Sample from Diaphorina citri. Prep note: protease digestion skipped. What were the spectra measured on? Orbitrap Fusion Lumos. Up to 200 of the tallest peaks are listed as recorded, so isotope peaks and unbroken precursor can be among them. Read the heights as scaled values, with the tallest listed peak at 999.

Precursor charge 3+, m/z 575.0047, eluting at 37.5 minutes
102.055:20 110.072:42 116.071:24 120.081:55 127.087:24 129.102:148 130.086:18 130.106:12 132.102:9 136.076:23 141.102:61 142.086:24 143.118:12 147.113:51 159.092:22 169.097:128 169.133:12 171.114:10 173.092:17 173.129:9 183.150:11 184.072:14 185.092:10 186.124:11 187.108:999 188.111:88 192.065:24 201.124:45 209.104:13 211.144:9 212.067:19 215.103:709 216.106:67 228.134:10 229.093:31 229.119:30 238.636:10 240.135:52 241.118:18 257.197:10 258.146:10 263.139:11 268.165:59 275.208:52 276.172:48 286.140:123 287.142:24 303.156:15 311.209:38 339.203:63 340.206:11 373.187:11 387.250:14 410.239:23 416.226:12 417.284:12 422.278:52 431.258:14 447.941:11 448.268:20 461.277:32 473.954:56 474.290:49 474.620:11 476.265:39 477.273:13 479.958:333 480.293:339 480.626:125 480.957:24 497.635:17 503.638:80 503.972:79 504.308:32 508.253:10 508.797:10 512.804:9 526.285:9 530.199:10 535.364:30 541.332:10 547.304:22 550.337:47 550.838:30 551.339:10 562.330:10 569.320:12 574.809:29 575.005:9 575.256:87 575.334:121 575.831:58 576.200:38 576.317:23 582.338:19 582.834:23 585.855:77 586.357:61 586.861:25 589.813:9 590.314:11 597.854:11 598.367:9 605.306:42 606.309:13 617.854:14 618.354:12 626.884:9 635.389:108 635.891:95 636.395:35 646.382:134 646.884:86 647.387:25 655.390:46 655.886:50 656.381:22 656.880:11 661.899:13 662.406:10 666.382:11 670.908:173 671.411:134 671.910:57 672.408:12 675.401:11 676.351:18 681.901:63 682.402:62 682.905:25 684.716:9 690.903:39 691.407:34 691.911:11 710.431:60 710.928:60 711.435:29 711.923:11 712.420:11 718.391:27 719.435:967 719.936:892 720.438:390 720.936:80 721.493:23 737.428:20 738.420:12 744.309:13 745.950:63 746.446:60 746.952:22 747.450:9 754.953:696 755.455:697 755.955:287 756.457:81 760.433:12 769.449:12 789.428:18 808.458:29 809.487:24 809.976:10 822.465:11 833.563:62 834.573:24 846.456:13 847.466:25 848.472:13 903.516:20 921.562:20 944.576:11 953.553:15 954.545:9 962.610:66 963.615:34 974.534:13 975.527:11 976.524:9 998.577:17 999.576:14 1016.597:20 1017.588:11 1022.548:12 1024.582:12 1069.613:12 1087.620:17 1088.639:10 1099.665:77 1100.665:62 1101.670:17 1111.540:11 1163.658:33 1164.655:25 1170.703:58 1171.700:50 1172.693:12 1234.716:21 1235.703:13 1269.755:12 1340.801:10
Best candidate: DVAPAVAHEIGKIFKK
Conf.: 99%
Modifications: none | Chemical formula: C80H131N21O21 | Calculated mass: 1721.9828 Da | Precursor mass error: +5.5 ppm | Bond coverage: 12 of 15 | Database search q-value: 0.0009 | Taxon: Diaphorina citri | Neutral mass: 1721.992 Da
Annotated peaks: 187.108 a2, 719.435 y13(2+), 719.936 y13(2+)+i, 215.103 b2, 755.455 y14(2+)+i, 754.953 y14(2+), 720.438 y13(2+)+2i, 480.293 y13(3+)+i, 479.958 y13(3+), 755.955 y14(2+)+2i, 670.908 y12(2+), 129.102 y1-H2O, 671.411 y12(2+)+i, 169.097 internal AP, 480.626 y13(3+)+2i, 286.140 b3, 635.389 y11(2+), 635.891 y11(2+)+i, 188.111 a2+i, 756.457 y14(2+)+3i, 503.638 y14(3+), 720.936 y13(2+)+3i, 503.972 y14(3+)+i, 1099.665 y9, 585.855 y10(2+), 216.106 b2+i, 962.610 y8, 339.203 internal VAPA, 745.950 y14-H2O(2+), 833.563 y7, 1100.665 y9+i, 586.357 y10(2+)+i, 141.102 internal AP-CO, 746.446 y14-H2O(2+)+i, 710.431 y13-H2O(2+), 710.928 y13-H2O(2+)+i, 268.165 internal VAP, 1170.703 y10, 671.910 y12(2+)+2i, 120.081 immonium F, 240.135 internal APA, 275.208 y2, 422.278 y3, 147.113 y1, 1171.700 y10+i, 276.172 internal FK, 550.337 y9(2+), 605.306 internal PAVAHE, 110.072 immonium H, 476.265 internal PAVAH, 636.395 y11(2+)+2i, 963.615 y8+i, 504.308 y14(3+)+2i, 535.364 y4, 550.838 y9(2+)+i, 711.435 y13-H2O(2+)+2i, 586.861 y10(2+)+2i, 287.142 b3+i, 834.573 y7+i, 480.957 y13(3+)+3i, 746.952 y14-H2O(2+)+2i, 102.055 immonium E, 130.086 y1-NH3, 1101.670 y9+2i, 661.899 y12-H2O(2+), 209.104 internal AH, 606.309 internal PAVAHE+i, 1172.693 y10+2i, 130.106 y1-H2O+i, 143.118 internal VA-CO, 672.408 y12(2+)+3i, 417.284 y7(2+), 340.206 internal VAPA+i, 186.124 internal GK, 257.197 y2-H2O, 171.114 internal VA, 541.332 y9-H2O(2+), 1340.801 y12, 662.406 y12-H2O(2+)+i, 551.339 y9(2+)+2i, 258.146 a3, 747.450 y14-H2O(2+)+3i, 575.005 parent(3+)